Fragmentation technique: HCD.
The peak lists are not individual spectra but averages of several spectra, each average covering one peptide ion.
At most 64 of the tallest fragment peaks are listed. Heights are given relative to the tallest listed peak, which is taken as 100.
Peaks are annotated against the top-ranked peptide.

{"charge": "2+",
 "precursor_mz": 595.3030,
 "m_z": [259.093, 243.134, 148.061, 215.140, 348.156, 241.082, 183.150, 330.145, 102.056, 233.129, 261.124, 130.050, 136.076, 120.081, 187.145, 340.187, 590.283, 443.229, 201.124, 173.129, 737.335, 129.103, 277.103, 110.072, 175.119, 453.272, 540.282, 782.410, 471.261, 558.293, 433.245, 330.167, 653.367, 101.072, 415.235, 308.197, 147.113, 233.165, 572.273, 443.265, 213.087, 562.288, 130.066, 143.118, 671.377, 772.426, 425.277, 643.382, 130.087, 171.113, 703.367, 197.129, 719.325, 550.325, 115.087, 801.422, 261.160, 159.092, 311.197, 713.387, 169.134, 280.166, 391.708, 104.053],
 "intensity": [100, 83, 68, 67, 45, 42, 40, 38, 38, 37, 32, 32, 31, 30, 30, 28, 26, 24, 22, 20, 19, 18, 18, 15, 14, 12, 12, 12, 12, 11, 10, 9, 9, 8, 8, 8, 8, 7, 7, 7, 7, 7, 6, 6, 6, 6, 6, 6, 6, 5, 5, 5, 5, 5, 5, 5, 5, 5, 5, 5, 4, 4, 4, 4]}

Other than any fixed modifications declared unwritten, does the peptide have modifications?
No, none to report.

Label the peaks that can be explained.
y1 +E at 148.061, y2 +E at 277.103, y6 at 737.335, b2 +IE at 243.134, b3 +P at 340.187, b4 +L at 453.272, b5 +P at 550.325, b6 +Y at 713.387, y1-18 at 130.050, y2-18 at 259.093, y6-18 at 719.325, b7-18 at 782.410, a2 at 215.140, a4 at 425.277, internal SL-28 at 173.129, internal SL at 201.124, internal PY-28 at 233.129, internal PY at 261.124, internal PLP at 308.197, internal PYS-18 at 330.145, internal SLE at 330.167, internal PYS at 348.156, internal PLPY at 471.261, internal PLPYS at 558.293, internal PYSLE at 590.283, internal PLPYSL at 671.377, E immonium at 102.056, Y immonium at 136.076

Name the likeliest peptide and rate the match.
IEPLPYSLEE
Confidence in the match: 99%
Could also be: n/a

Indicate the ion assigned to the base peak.
The peak at m/z 259.093 is assigned to y2-18, which represents the last 2 residues (EE), charge 1+ after loss of water.

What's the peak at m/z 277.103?
mz=277.103; ion=y2; description=the last 2 residues (EE), charge 1+

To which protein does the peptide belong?
tRNA-modifying protein YgfZ (ygfZ, P0ADE8), residues 317 to 326.